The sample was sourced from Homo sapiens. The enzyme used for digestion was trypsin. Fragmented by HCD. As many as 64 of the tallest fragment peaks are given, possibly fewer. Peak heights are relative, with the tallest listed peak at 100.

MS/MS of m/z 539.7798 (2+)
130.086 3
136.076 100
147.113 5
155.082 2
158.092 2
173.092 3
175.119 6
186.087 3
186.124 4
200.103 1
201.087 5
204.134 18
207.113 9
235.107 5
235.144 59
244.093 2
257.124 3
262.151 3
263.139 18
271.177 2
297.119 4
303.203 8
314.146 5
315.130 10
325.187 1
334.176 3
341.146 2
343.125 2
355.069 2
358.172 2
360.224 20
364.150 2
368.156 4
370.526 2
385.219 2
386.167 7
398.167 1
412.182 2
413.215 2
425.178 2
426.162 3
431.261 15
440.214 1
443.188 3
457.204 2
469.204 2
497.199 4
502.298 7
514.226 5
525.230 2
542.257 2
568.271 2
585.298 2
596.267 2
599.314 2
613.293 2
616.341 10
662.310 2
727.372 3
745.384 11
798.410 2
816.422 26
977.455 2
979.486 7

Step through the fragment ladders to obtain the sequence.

Given a precursor m/z of 539.7798 and a charge of 2+, the neutral mass equals 1077.545 Da.

y series read C-terminus first; origin at water plus a proton (19.018):
y1 147.113: +128.095 = K
y2 204.134: +57.021 = G
y3 303.203: +99.069 = V
y4 360.224: +57.021 = G
y5 431.261: +71.037 = A
y6 502.298: +71.037 = A
y7 616.341: +114.043 = N
y8 745.384: +129.043 = E
y9 816.422: +71.038 = A
y10 979.486: +163.064 = Y
MH+ exceeds the last y ion by 99.07, corresponding to V

b ladder as read from the N-terminus, with a proton (1.007) as the base:
b2 263.139: +262.132 = perhaps V + Y (order unknown)
b3 334.176: +71.037 = A

VYAENAAGVGK matches; calculated mass 1077.545 Da.

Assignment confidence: confident, 99%
Ion assignments:
147.113,y(1)+
204.134,y(2)+
303.203,y(3)+
360.224,y(4)+
431.261,y(5)+
502.298,y(6)+
616.341,y(7)+
745.384,y(8)+
816.422,y(9)+
979.486,y(10)+
263.139,b(2)+
334.176,b(3)+
130.086,y(1)-NH3+
186.124,y(2)-H2O+
599.314,y(7)-NH3+
727.372,y(8)-H2O+
798.410,y(9)-H2O+
235.144,a(2)+
158.092,internal-NA-CO
173.092,internal-AE-CO
186.087,internal-NA
200.103,internal-AAG
201.087,internal-AE
207.113,internal-YA-CO
235.107,internal-YA
244.093,internal-EN
257.124,internal-NAA
297.119,internal-AEN-H2O
314.146,internal-NAAG
315.130,internal-AEN
364.150,internal-YAE
386.167,internal-AENA
136.076,Imm-Y